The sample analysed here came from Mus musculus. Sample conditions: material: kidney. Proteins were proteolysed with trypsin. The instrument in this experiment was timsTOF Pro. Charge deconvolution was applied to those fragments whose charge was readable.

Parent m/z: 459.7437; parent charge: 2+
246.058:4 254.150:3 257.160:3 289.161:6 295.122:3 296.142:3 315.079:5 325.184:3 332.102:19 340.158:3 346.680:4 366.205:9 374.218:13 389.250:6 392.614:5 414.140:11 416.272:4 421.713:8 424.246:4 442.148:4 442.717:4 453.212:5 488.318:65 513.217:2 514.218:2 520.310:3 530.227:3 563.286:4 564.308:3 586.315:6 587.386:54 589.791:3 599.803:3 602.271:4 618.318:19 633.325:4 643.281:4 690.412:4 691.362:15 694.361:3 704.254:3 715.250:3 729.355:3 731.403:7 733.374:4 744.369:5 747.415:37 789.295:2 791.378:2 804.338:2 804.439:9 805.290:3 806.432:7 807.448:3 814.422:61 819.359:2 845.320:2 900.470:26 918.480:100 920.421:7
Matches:
1. NGC(+57.02)VVK(+86.04)R - strong
PTMs: carbamidomethylation on C3 and hydroxyisobutyrylation on K6; Elemental formula: C37H67N13O12S; Precursor mass error: -2.7 ppm; Intensity explained: 50%; Bonds covered: 6 of 6; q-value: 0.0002
Peak assignments:
246.058 4 ?
254.150 3 ?
257.160 3 ?
289.161 6 ?
295.122 3 ?
296.142 3 ?
315.079 5 ?
325.184 3 ?
332.102 19 b3
340.158 3 ?
346.680 4 ?
366.205 9 ?
374.218 13 ?
389.250 6 y2
392.614 5 ?
414.140 11 b4-NH3
416.272 4 ?
421.713 8 ?
424.246 4 ?
442.148 4 ?
442.717 4 ?
453.212 5 ?
488.318 65 y3
513.217 2 b5-NH3
514.218 2 ?
520.310 3 ?
530.227 3 ?
563.286 4 ?
564.308 3 ?
586.315 6 ?
587.386 54 y4
589.791 3 ?
599.803 3 ?
602.271 4 ?
618.318 19 ?
633.325 4 ?
643.281 4 ?
690.412 4 ?
691.362 15 ?
694.361 3 ?
704.254 3 ?
715.250 3 ?
729.355 3 ?
731.403 7 ?
733.374 4 ?
744.369 5 b6
747.415 37 y5
789.295 2 ?
791.378 2 ?
804.338 2 ?
804.439 9 y6
805.290 3 ?
806.432 7 ?
807.448 3 ?
814.422 61 ?
819.359 2 ?
845.320 2 ?
900.470 26 ?
918.480 100 precursor
920.421 7 ?